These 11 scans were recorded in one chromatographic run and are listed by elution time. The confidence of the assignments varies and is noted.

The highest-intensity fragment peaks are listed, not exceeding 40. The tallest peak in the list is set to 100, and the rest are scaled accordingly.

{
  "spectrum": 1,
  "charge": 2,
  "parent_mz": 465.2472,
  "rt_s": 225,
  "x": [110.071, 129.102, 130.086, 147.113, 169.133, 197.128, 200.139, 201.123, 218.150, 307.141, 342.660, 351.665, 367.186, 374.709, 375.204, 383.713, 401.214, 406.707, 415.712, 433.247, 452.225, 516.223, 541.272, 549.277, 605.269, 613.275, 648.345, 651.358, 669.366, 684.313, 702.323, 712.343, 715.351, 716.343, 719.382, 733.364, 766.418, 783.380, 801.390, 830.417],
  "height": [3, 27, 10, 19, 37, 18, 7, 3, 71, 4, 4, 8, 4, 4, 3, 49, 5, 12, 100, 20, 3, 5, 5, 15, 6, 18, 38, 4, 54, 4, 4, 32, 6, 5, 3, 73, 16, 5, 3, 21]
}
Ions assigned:
y1 +K: 147.113
y2 +A: 218.150
y6: 733.364
y6^2+: 367.186
y7 +P: 830.417
y7^2+: 415.712
b2 +VP: 197.128
b6: 712.343
b7 +A: 783.380
y1-H2O: 129.102
y1-NH3: 130.086
y2-H2O: 200.139
y2-NH3: 201.123
y6-CH4SO: 669.366
y6-H2O: 715.351
y6-NH3: 716.343
y7-CH4SO: 766.418
y7-CH4SO^2+: 383.713
y7-H2O^2+: 406.707
b6-CH4SO: 648.345
b7-CH4SO: 719.382
a2: 169.133
prec-CH4SO^2+: 433.247
int. PRM[+15.9949]D: 516.223
int. PPRM[+15.9949]D: 613.275
int. PPRM[+15.9949]DA: 684.313
Candidate: VPPRM[+15.9949]DAK 0.95
Mass error: -0.2 ppm; Share of listed intensity explained: 90%; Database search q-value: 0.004; Source protein: Serotransferrin (TF, P02787); Residues: 324-331; Residues the ladder does not order: P3-D6

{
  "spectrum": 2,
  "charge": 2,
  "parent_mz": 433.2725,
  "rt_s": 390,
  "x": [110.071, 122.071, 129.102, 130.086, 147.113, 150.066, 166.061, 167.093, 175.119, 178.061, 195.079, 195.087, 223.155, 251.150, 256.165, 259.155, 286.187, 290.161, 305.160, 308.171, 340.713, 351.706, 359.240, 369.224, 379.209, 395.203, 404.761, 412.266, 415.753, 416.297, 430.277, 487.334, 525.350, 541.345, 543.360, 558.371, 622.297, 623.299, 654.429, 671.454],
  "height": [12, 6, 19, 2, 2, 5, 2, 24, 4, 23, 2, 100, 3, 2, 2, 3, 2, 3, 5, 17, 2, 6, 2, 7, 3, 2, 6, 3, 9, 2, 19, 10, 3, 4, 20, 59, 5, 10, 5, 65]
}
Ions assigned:
y1 +K: 147.113
y3 +LR: 416.297
y4 +A: 487.334
y5 +A: 558.371
y6 +I: 671.454
y7^2+ +H: 404.761
b2 +GH: 195.087
b3 +I: 308.171
b4 +A: 379.209
y1-H2O: 129.102
y1-NH3: 130.086
y2-NH3: 286.187
y5-NH3: 541.345
y6-NH3: 654.429
b3-H2O: 290.161
b7-NH3^2+: 351.706
a2: 167.093
int. HI-CO: 223.155
int. HI: 251.150
int. IAA: 256.165
int. AALR: 412.266
Imm-H: 110.071
Candidate: GHIAALRK 0.99
Mass error: +1.2 ppm; Share of listed intensity explained: 73%; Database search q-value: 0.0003; Source protein: UDP-glucose 4-epimerase (GALE, Q14376); Residues: 250-257; Residues the ladder does not order: L6-R7

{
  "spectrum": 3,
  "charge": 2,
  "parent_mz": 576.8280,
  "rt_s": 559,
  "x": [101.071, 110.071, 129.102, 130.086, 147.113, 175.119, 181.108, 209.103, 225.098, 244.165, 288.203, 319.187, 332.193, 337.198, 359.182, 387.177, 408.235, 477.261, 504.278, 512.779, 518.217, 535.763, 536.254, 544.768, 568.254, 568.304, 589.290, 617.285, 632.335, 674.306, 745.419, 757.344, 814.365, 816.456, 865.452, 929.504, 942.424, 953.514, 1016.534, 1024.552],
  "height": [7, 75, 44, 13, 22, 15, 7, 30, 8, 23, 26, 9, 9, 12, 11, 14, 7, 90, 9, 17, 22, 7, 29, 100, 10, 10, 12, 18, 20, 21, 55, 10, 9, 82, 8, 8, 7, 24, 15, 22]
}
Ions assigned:
y1 +R: 175.119
y2 +L: 288.203
y4 +SE: 504.278
y5 +Q: 632.335
y6 +L: 745.419
y7 +A: 816.456
y8 +H: 953.514
y8^2+: 477.261
y9 +A: 1024.552
y9^2+: 512.779
b3 +KAH: 337.198
b4 +A: 408.235
b8: 865.452
b3-H2O: 319.187
int. AH-CO: 181.108
int. AH: 209.103
Imm-Q: 101.071
Imm-H: 110.071
Candidate: KAHALQSELR 0.99
Mass error: +0.3 ppm; Share of listed intensity explained: 55%; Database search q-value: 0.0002; Source protein: Nebulin-related-anchoring protein (NRAP, Q86VF7); Residues: 1402-1411; Residues the ladder does not order: S7-E8

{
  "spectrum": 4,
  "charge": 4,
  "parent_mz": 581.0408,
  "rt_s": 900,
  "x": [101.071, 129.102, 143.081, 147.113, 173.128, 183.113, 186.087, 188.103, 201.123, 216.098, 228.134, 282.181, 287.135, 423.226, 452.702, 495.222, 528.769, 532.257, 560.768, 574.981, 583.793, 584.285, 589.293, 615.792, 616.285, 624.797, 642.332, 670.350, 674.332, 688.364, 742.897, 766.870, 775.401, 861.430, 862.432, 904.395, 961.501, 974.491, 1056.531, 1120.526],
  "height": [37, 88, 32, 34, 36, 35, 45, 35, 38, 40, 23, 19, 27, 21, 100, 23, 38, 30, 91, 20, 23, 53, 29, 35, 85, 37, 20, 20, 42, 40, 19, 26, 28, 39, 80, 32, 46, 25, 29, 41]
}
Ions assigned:
y1 +K: 147.113
y4 +NSM[+15.9949]: 495.222
y9^2+: 532.257
y10 +G: 1120.526
y10^2+: 560.768
y11^2+ +Q: 624.797
y12^2+ +V: 674.332
y14^2+ +GQ: 766.870
b2 +NT: 216.098
b6: 589.293
b7 +V: 688.364
b10 +TGQ: 974.491
y1-H2O: 129.102
y11-H2O^2+: 615.792
y11-NH3^2+: 616.285
y12-CH4SO^2+: 642.332
b7-H2O: 670.350
b11-NH3: 1056.531
b11-NH3^2+: 528.769
a2: 188.103
int. TV-CO: 173.128
int. TV-H2O: 183.113
int. GQ: 186.087
int. TV: 201.123
int. QV: 228.134
int. TGQ: 287.135
Imm-Q: 101.071
Candidate: NTSKGTVTGQVQGPEDKVNSM[+15.9949]K 0.90
Mass error: +0.5 ppm; Share of listed intensity explained: 67%; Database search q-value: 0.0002; Source protein: Acylphosphatase-2 (ACYP2, P14621); Residues: 42-63; Residues the ladder does not order: N1-T2, S3-T6, G9-Q10, P14-V18, N19-M21

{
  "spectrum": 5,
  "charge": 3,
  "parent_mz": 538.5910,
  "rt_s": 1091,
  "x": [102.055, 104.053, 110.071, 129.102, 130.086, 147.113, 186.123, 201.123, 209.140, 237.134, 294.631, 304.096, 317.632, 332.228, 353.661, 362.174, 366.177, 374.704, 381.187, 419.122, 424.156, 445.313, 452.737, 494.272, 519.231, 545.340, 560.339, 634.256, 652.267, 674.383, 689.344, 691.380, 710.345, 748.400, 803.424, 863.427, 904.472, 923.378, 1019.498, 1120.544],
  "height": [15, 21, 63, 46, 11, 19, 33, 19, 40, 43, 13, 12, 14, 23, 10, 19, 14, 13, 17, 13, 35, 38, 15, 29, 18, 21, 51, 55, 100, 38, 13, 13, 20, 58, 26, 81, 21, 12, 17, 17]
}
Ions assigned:
y1 +K: 147.113
y3 +GK: 332.228
y4 +L: 445.313
y5 +D: 560.339
y6 +M: 691.380
y7 +G: 748.400
y7^2+: 374.704
y8 +D: 863.427
b3 +EVH: 366.177
b6 +GND: 652.267
b9 +VDG: 923.378
y1-H2O: 129.102
y1-NH3: 130.086
b5-H2O: 519.231
b6-H2O: 634.256
b6-H2O^2+: 317.632
a1: 102.055
a2: 201.123
int. GK: 186.123
int. DGM: 304.096
int. DGMD: 419.122
int. HGND: 424.156
Imm-M: 104.053
Imm-H: 110.071
Candidate: EVHGNDVDGMDLGKK 0.99
Mass error: -0.2 ppm; Share of listed intensity explained: 68%; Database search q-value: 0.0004; Source protein: Myozenin-2 (MYOZ2, Q9NPC6); Residues: 21-35; Residues the ladder does not order: E1-H3, G4-D6, G13-K14
Probable co-eluting peptide: HVSGITDTEEERIK (3+), giving b2 237.134, b4 381.187, b5 494.272, y4 545.340, y5 674.383, b7 710.345, y6 803.424, y7 904.472, y8 1019.498, y9 1120.544

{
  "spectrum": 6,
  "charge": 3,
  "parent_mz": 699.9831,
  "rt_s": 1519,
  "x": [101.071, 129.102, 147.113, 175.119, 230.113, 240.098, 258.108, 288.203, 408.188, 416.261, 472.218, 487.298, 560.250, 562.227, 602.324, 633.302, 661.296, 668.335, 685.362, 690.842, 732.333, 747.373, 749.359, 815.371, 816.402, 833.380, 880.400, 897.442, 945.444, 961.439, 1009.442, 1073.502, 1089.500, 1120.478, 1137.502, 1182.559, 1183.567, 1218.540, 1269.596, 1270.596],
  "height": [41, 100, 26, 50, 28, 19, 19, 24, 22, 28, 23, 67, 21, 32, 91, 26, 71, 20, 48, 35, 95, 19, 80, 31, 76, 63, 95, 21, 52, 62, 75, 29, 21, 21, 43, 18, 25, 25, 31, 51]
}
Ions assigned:
y1 +R: 175.119
y2 +L: 288.203
y3 +Q: 416.261
y4 +A: 487.298
y5 +D: 602.324
y6 +M[+15.9949]: 749.359
y7 +M: 880.400
y8 +E: 1009.442
y9 +Q: 1137.502
b4: 562.227
b5 +V: 661.296
b6 +A: 732.333
b7 +T: 833.380
b8 +Q: 961.439
b9 +Q: 1089.500
b10 +E: 1218.540
y6-CH4SO: 685.362
y7-CH4SO: 816.402
y8-CH4SO: 945.444
y9-CH4SO: 1073.502
y9-NH3: 1120.478
y9-H2O^2+: 560.250
b6-CH4SO: 668.335
b7-H2O: 815.371
b7-H2O^2+: 408.188
b8-CH4SO: 897.442
b8-H2O^2+: 472.218
a5: 633.302
int. TQ: 230.113
int. QE-H2O: 240.098
int. QE: 258.108
Imm-Q: 101.071
Candidate: EREM[+15.9949]VATQQEMM[+15.9949]DAQLR 0.98
Mass error: -0.7 ppm; Share of listed intensity explained: 82%; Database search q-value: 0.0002; Source protein: NADH dehydrogenase [ubiquinone] 1 beta subcomplex subunit 7 (NDUFB7, P17568); Residues: 36-52; Residues the ladder does not order: E1-M4

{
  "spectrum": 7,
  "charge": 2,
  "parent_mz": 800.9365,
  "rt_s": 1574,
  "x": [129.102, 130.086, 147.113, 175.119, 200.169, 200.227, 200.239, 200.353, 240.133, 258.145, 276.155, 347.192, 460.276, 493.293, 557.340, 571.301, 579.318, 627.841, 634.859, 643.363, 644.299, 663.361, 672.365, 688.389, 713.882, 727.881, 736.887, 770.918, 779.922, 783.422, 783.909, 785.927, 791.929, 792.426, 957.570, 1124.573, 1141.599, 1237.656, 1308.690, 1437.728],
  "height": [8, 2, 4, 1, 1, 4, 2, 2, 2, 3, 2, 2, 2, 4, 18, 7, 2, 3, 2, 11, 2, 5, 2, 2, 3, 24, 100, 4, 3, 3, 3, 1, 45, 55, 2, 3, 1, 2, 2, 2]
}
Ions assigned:
y1 +K: 147.113
y2 +E: 276.155
y3 +A: 347.192
y4 +L: 460.276
y6 +VE: 688.389
y8 +LR: 957.570
y9^2+ +R: 557.340
y11^2+ +GD: 643.363
b6: 644.299
b10: 1141.599
b10^2+: 571.301
b11^2+ +L: 627.841
b12^2+ +A: 663.361
b13^2+ +E: 727.881
y1-H2O: 129.102
y1-NH3: 130.086
y2-H2O: 258.145
b10-NH3: 1124.573
b11-NH3: 1237.656
b12-NH3: 1308.690
b13-NH3: 1437.728
prec-H2O^2+: 791.929
prec-NH3^2+: 792.426
Candidate: VSEGDRLRVELAEK 0.99
Mass error: +0.3 ppm; Share of listed intensity explained: 60%; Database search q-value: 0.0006; Source protein: Myosin-10 (MYH10, P35580); Residues: 1268-1281; Residues the ladder does not order: V1-E3, G4-D5, L7-R8, V9-E10

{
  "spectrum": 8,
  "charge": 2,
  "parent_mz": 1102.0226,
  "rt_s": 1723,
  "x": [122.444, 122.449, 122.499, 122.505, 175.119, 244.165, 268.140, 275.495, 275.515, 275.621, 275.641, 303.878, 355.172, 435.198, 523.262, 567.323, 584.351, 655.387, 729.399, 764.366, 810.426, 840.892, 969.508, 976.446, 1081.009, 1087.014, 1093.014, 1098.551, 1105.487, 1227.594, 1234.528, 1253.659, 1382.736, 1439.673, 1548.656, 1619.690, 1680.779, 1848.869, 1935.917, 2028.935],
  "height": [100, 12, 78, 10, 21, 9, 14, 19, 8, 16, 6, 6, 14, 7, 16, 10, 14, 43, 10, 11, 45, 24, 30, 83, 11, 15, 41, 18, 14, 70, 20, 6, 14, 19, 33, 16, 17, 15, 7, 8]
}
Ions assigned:
y1 +R: 175.119
y6: 584.351
y7 +A: 655.387
y11: 969.508
y12 +E: 1098.551
y13 +E: 1227.594
y15 +PD: 1439.673
y18 +PGS: 1680.779
y18^2+: 840.892
y20 +PA: 1848.869
y21 +S: 1935.917
b2 +[-17.0265]-QR: 268.140
b3 +S: 355.172
b5 +PA: 523.262
b8 +PGS: 764.366
b10 +PD: 976.446
b11 +E: 1105.487
b12 +E: 1234.528
b16: 1548.656
b17 +A: 1619.690
b22: 2028.935
y6-NH3: 567.323
b4-NH3: 435.198
prec-H2O^2+: 1093.014
Candidate: [-17.0265]-QRSPAPGSPDEEGGAEAPAAGIR 0.90
Mass error: +0.2 ppm; Share of listed intensity explained: 61%; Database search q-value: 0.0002; Source protein: Synemin (SYNM, O15061); Residues: 1042-1064; Residues the ladder does not order: Q1-R2, P4-A5, P6-S8, P9-D10, G13-E16, P18-I22

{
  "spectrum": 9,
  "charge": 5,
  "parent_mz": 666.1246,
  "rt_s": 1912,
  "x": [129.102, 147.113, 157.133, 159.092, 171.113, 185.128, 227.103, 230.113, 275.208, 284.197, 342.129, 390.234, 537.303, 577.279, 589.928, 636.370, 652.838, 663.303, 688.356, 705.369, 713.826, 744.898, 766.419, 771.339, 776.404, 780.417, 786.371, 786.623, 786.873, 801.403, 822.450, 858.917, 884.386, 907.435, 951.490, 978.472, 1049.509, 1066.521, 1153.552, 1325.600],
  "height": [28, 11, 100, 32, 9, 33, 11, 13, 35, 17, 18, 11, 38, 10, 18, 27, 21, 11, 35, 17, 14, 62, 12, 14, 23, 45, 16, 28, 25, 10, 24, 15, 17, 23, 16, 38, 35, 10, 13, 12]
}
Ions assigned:
y1 +K: 147.113
y2 +K: 275.208
y3 +D: 390.234
y4 +F: 537.303
y5 +V: 636.370
y6 +W: 822.450
y7 +E: 951.490
y8 +D: 1066.521
y9 +S: 1153.552
y9^2+: 577.279
y11 +GD: 1325.600
y11^2+: 663.303
y12^2+ +T: 713.826
y13^2+ +D: 771.339
y15^2+ +PE: 884.386
y15^3+: 589.928
b2 +AI: 185.128
b15^2+: 744.898
b16^2+ +A: 780.417
y1-H2O: 129.102
b8-H2O: 766.419
a2: 157.133
int. PE: 227.103
int. TQ: 230.113
int. PED: 342.129
Imm-W: 159.092
Candidate: AITQGNKAPARPAPDAPEDTGDSDEWVFDKK 0.99
Mass error: +0.5 ppm; Share of listed intensity explained: 67%; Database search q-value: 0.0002; Source protein: Myosin-binding protein C, cardiac-type (MYBPC3, Q14896); Residues: 686-716; Residues the ladder does not order: A1-I2, T3-D15, P17-E18, G21-D22
Probable co-eluting peptide: GILAADESTGSIAK (2+), giving b2 171.113, b3 284.197, y9 907.435, y10 978.472, y11 1049.509

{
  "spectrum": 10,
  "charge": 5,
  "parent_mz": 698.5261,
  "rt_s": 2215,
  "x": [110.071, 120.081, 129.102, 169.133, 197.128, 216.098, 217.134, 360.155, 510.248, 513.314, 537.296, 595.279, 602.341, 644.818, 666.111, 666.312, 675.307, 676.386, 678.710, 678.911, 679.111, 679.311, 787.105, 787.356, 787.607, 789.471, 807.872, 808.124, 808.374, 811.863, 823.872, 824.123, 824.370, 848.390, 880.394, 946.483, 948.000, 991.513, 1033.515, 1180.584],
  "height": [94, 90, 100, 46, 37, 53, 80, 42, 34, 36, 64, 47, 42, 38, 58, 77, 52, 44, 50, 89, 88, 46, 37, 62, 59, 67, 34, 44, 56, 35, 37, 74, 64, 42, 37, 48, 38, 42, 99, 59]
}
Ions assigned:
y4: 602.341
y9^2+: 537.296
y14^2+: 811.863
y15^2+ +H: 880.394
y31^5+: 678.710
b2 +VP: 197.128
y15-CH4SO^2+: 848.390
a2: 169.133
Imm-H: 110.071
Imm-F: 120.081
y31^5+ isotope: 678.911
y31^5+ 2nd isotope: 679.111
y31^5+ 3rd isotope: 679.311
Candidate: VPFDAATLHTSTAM[+15.9949]AAQHGM[+15.9949]DDDGTGQKQIWR 0.60

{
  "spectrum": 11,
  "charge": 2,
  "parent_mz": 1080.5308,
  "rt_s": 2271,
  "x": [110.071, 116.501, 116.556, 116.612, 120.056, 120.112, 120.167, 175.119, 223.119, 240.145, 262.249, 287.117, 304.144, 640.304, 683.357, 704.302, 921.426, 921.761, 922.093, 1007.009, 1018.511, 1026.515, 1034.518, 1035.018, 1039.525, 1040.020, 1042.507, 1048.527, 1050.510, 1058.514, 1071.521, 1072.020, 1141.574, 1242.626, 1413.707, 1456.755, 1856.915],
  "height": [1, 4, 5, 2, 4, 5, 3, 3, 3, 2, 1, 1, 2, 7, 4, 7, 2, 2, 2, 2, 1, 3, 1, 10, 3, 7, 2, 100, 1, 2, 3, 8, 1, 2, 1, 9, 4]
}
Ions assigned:
y1 +R: 175.119
y6: 683.357
y9 +MVE: 1042.507
y10 +V: 1141.574
y11 +T: 1242.626
y13 +TI: 1456.755
y17: 1856.915
y18^2+ +R: 1007.009
b2 +M[+15.9949]R: 304.144
b6: 704.302
b2-CH4SO: 240.145
b2-NH3: 287.117
b6-CH4SO: 640.304
b13-CH4SO: 1413.707
prec-CH4SO^2+: 1048.527
prec-H2O^2+: 1071.521
prec-NH3^2+: 1072.020
Imm-H: 110.071
Candidate: M[+15.9949]RPSTDTITVMVENSHGLR 0.90
Mass error: +0.3 ppm; Share of listed intensity explained: 72%; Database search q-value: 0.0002; Residues the ladder does not order: P3-D6, T7-I8, M11-E13, N14-L18

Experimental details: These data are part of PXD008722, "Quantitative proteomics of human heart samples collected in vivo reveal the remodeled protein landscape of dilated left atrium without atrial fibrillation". Origin (species): Homo sapiens. Experimental condition: material: right atrium biopsy; clinical group: mitral valve regurgitation; fraction: 11. Peptides were generated by digestion with trypsin. Spectra were recorded on Q Exactive using HCD fragmentation.